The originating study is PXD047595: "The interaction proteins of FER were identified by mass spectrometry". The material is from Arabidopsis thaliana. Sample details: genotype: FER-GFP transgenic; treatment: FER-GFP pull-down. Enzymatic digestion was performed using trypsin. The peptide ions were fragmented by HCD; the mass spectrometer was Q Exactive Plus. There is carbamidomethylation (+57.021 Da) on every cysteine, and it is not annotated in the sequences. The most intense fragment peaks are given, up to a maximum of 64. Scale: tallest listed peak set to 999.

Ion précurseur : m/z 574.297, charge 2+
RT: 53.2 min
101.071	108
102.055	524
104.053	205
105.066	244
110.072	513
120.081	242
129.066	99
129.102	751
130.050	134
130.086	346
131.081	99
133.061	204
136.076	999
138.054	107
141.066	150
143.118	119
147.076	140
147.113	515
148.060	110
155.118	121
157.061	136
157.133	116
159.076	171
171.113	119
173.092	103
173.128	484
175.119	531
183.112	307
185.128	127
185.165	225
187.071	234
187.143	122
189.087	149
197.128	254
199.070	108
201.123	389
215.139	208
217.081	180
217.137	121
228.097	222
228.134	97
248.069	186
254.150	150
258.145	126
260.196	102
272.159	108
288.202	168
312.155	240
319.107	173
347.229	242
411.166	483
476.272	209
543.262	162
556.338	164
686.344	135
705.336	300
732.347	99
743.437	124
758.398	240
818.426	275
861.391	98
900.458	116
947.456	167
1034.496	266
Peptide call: LSELNDESIK 0.99
Formula: C48H82N12O20
Monoisotopic mass: 1146.5768 Da
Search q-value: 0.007
Measured neutral mass: 1146.579 Da
Residues the ladder does not order: N5-D6
Peak identities: 147.113 is y1, 260.196 is y2, 347.229 is y3, 476.272 is y4, 705.336 is y6, 818.426 is y7, 947.456 is y8, 1034.496 is y9, 201.123 is b2, 129.102 is y1-H2O, 130.086 is y1-NH3, 183.112 is b2-H2O, 312.155 is b3-H2O, 173.128 is a2, 102.055 is imm. E